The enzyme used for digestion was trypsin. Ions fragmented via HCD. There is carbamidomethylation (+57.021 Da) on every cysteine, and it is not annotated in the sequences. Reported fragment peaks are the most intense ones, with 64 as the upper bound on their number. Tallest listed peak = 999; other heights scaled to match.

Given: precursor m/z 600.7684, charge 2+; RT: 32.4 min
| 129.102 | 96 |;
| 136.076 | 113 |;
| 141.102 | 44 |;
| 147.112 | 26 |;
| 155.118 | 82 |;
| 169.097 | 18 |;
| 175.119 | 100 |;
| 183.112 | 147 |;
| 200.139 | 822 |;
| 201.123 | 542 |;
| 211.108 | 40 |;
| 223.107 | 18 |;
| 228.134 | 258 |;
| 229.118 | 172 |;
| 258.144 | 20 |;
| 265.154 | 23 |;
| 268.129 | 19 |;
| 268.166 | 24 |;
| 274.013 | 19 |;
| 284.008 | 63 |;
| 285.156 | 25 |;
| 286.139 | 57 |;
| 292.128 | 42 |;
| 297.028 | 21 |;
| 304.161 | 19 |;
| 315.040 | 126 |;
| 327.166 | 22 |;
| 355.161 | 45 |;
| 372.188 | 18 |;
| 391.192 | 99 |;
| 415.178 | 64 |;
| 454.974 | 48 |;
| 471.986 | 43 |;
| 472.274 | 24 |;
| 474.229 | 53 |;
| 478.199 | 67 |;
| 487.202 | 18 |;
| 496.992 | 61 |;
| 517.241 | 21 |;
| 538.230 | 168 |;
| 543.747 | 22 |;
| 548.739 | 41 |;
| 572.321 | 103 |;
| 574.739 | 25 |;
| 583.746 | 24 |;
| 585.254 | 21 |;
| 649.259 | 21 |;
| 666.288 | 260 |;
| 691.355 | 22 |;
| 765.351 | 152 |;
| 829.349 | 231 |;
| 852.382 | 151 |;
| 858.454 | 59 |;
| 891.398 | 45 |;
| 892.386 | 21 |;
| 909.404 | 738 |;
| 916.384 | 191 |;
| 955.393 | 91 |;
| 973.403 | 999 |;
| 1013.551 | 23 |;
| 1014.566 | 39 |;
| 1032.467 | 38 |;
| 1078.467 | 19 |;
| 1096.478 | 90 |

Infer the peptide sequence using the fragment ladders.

For the precursor at m/z 600.7684 in charge state 2+, the neutral mass is 1199.522 Da.

y ladder, read from the C-terminal end, beginning with water plus a proton (19.018):
y1 175.119: +156.101 = R
y2 304.161: +129.042 = E
y3 391.192: +87.031 = S
y4 538.230: +147.038 = M(+15.99)
y5 666.288: +128.058 = Q
y6 829.349: +163.061 = Y
y7 916.384: +87.035 = S
y8 973.403: +57.019 = G
Going from the last y ion to the whole peptide (MH+): 227.13 = a gap that could be A + R, or L/I + N, or Q + V

Starting from a proton (1.007), the b series reads from the N-terminus:
b2 228.134: +227.127 = a gap that could be A + R, or L/I + N, or Q + V
b3 285.156: +57.022 = G
b4 372.188: +87.032 = S

Reading, N- to C-terminus: [gap 227.127]GSYQM[+15.9949]SER (unresolved stretches are given as masses).

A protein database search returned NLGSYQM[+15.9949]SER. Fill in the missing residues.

- NL: calculated 227.127, observed 227.127
Whole peptide: calculated 1199.524 Da, measured 1199.522.

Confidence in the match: very strong
Peak annotations: y8+ = 973.403, a2+ = 200.139, y8-CH4SO+ = 909.404, y5+ = 666.288, b2+ = 228.134, y6+ = 829.349, y7+ = 916.384, y4+ = 538.230, y6-CH4SO+ = 765.351, y7-CH4SO+ = 852.382, imm. Y = 136.076, y1+ = 175.119, y3+ = 391.192, y8-H2O+ = 955.393, y8-H2O++ = 478.199, y6++ = 415.178, y4-CH4SO+ = 474.229, b4-NH3+ = 355.161, internal-YQ = 292.128, b2-NH3+ = 211.108, b3+ = 285.156, y9++ = 543.747, b5-H2O+ = 517.241, y5-NH3+ = 649.259, internal-LGS = 258.144, y2+ = 304.161, b3-NH3+ = 268.129, b4+ = 372.188, y8++ = 487.202